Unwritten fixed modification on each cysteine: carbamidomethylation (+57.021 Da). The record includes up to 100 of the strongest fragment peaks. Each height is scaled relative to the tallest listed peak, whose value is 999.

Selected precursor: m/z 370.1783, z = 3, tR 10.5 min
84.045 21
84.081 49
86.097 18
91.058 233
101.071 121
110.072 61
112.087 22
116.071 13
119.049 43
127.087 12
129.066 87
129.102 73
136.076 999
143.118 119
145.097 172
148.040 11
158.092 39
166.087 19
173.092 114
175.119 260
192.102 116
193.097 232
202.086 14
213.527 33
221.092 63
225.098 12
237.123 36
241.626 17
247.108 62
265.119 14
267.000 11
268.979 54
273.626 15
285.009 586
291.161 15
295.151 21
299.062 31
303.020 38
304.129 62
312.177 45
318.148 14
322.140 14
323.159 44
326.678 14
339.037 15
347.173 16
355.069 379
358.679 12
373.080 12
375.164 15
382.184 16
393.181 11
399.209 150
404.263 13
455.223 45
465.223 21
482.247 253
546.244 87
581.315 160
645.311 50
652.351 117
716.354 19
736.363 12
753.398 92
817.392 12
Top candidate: AGYTAVM[Oxidation]SHR
Conf.: 0.99
Molecular formula: C46H73N15O15S; Monoisotopic mass: 1107.5131 Da; Bonds covered: 8 of 9; Protein match: Enolase (eno, N0BB93); Protein positions: 357-366; Residues the ladder does not order: A1-G2
Peak identities: y1 (175.119) | y2 (312.177) | y3 (399.209) | y4 (546.244) | y4²⁺ (273.626) | y5 (645.311) | y5²⁺ (323.159) | y6 (716.354) | y6²⁺ (358.679) | y7 (817.392) | b2 (129.066) | b4 (393.181) | y1-NH3 (158.092) | y2-NH3 (295.151) | y3-NH3 (382.184) | y4-CH4SO (482.247) | y4-CH4SO²⁺ (241.626) | y5-CH4SO (581.315) | y5-CH4SO²⁺ (291.161) | y6-CH4SO (652.351) | y6-CH4SO²⁺ (326.678) | y7-CH4SO (753.398) | b4-H2O (375.164) | a2 (101.071) | int GYT-H2O (304.129) | int AVM[Oxidation] (318.148) | int GYT (322.140) | imm H (110.072) | imm R-NH3 (112.087) | imm Y (136.076)

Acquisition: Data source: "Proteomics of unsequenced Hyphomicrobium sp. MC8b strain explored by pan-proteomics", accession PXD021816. The sample was obtained from Hyphomicrobium sp. MC8b. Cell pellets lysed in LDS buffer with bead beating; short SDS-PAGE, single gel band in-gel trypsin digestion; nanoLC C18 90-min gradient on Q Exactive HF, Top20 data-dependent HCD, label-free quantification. The sample: strain: MC8b; material: cells; medium: mineral minimal medium; time: exponential phase; genome: PRJEB40967. Digestion enzyme: trypsin. Instrument for these spectra: Q Exactive HF.